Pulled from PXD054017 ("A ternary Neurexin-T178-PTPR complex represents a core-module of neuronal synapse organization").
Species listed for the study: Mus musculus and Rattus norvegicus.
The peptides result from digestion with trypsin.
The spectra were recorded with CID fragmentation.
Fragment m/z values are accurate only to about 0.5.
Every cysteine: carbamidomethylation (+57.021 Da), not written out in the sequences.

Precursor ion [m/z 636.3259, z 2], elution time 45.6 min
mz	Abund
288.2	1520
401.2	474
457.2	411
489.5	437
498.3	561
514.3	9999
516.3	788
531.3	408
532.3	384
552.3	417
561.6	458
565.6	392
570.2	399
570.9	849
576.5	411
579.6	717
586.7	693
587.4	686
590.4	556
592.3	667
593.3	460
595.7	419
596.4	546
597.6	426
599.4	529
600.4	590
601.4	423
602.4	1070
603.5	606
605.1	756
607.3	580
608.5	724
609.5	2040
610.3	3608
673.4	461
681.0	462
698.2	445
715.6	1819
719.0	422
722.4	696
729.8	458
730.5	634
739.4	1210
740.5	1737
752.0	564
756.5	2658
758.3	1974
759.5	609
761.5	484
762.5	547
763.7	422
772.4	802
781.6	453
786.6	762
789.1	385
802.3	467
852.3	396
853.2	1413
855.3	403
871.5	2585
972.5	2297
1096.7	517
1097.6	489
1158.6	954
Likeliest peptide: IGETDELPEIR - 99%
PTMs: none
Formula: C54H90N14O21
Monoisotopic mass: 1270.6405 Da
Bonds covered: 6 of 10
Measured neutral mass: 1270.637 Da
Fragment matches:
288.2 → y2
514.3 → y4
756.5 → y6
871.5 → y7
972.5 → y8
1158.6 → y10
401.2 → b4
516.3 → b5
758.3 → b7
609.5 → y5-18
610.3 → y5-17
739.4 → y6-17
570.9 → y10-18^2
498.3 → b5-18
740.5 → b7-18
759.5 → b7 iso1